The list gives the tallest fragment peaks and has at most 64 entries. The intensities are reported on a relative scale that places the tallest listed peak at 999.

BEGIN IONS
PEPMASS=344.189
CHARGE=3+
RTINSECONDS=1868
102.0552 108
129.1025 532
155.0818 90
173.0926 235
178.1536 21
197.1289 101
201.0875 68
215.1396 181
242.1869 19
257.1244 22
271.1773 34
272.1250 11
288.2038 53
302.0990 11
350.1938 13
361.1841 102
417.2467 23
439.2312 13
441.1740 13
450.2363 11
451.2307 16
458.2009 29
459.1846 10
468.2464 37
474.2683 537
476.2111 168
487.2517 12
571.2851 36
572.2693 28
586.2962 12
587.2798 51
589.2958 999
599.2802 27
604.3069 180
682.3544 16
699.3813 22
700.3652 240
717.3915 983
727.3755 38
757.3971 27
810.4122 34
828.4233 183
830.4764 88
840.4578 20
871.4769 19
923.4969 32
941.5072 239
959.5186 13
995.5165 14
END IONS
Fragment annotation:
imm. E: 102.0552
a2+: 173.0926
b2+: 201.0875
internal IK: 242.1869
y2-NH3+: 271.1773
y2+: 288.2038
internal DGE: 302.0990
y6-H2O++: 350.1938
y3+: 417.2467
b8++: 450.2363
internal DGER: 458.2009
y4+: 474.2683
y5-H2O+: 571.2851
y5-NH3+: 572.2693
y5+: 589.2958
y6-H2O+: 699.3813
y6-NH3+: 700.3652
y6+: 717.3915
y7+: 830.4764
y8-H2O+: 941.5072
y8+: 959.5186
Call: AEIKDGERL (0.99)
Elemental formula: C43H75N13O16; Calculated mass: 1029.5455 Da; Backbone bonds with an ion: 8 of 8; Protein match: Coatomer subunit beta' (COPB2, P35606); Taxon: Homo sapiens; Precursor neutral mass: 1029.545 Da; Residues the ladder does not order: none

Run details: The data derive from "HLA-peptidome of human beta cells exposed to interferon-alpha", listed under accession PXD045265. The specimen is from Homo sapiens. Immunopeptidomics of the human ECN90 beta-cell line, resting or exposed to interferon-alpha, to see how the cytokine changes the HLA class I peptide repertoire. Only interferon-alpha-treated runs are present in this subset, with biological replicates split into odd and even HPLC fractions. Digestion enzyme: none used. Tandem mass spectra were obtained on Q Exactive HF.